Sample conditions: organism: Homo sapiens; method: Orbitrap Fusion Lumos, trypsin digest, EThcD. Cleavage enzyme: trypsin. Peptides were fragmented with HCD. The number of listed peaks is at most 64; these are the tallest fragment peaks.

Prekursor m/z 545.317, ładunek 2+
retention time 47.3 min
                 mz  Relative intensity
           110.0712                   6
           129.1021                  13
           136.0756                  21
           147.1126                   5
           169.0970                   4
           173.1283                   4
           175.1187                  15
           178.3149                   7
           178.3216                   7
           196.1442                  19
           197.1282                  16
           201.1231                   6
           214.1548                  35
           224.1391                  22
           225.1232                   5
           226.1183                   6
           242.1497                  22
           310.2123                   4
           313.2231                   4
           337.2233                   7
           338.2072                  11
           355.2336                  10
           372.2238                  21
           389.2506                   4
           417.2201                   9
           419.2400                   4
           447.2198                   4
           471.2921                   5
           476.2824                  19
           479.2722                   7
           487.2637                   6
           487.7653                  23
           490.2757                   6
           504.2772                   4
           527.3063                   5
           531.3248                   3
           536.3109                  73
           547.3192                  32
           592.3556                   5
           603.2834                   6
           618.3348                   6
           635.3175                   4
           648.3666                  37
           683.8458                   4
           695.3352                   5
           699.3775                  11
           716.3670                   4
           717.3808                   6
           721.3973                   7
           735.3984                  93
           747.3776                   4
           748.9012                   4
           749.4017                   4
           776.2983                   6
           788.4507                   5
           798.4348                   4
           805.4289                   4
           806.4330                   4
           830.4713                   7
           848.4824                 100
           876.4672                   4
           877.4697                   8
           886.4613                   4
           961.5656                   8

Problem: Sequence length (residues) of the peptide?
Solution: Length: 10 residues.

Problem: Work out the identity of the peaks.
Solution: y1 (175.1187); y3 (389.2506); y4 (476.2824); y5 (547.3192); y6 (648.3666); y7 (735.3984); y8 (848.4824); y9 (961.5656); b2 (242.1497); b3 (355.2336); y3-NH3 (372.2238); y8-H2O (830.4713); b2-H2O (224.1391); b2-NH3 (225.1232); b3-H2O (337.2233); b3-NH3 (338.2072); a2 (214.1548); precursor-H2O(2+) (536.3109); internal LS-CO (173.1283); internal LS (201.1231)

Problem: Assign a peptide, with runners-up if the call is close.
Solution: QLLSTASTLR
Assignment confidence: 99%
Probably co-isolated: KLTQSYQEVQDHLADGANR (4+, m/z 544.02): y4 (417.2201); b4 (471.2921); y6 (603.2834); y7 (716.3670)